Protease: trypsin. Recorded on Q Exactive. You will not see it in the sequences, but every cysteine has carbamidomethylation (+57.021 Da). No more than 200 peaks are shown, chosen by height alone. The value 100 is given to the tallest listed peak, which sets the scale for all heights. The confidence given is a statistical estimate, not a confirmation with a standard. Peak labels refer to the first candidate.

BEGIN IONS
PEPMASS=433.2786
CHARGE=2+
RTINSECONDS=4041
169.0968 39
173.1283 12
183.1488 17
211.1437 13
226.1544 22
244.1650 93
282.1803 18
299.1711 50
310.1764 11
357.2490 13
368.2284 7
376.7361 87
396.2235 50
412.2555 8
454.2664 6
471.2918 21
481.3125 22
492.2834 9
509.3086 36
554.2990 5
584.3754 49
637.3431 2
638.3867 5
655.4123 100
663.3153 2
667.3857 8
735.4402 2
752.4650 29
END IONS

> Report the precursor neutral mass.
Neutral mass: 864.543 Da; formula: (m/z − 1.00728) × 2.

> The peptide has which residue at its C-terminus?
That is lysine (K).

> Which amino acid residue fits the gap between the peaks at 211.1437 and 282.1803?
The peaks are 71.0366 apart, matching alanine (A) with residue mass 71.0371.

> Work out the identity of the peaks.
m/z 169.0968: int(PA)
m/z 183.1488: a(2)
m/z 211.1437: b(2)
m/z 226.1544: y(2)-H2O
m/z 244.1650: y(2)
m/z 282.1803: b(3)
m/z 299.1711: int(AIN)
m/z 357.2490: y(3)
m/z 376.7361: y(7)(2+)
m/z 396.2235: int(PAIN)
m/z 412.2555: int(AINL)
m/z 454.2664: y(4)-NH3
m/z 471.2918: y(4)
m/z 481.3125: a(5)
m/z 492.2834: b(5)-NH3
m/z 509.3086: b(5)
m/z 584.3754: y(5)
m/z 638.3867: y(6)-NH3
m/z 655.4123: y(6)
m/z 735.4402: y(7)-NH3
m/z 752.4650: y(7)

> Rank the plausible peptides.
LPAINLPK - very high, 99%

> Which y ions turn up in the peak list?
y2, y3, y4, y5, y6 and y7.

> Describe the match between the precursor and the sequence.
Theory gives m/z 433.2789; the error is then -0.7 ppm.

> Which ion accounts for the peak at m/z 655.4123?
The signal at m/z 655.4123 corresponds to y(6), namely the last 6 residues (AINLPK), charge 1+.

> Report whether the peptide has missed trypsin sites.
No missed cleavages.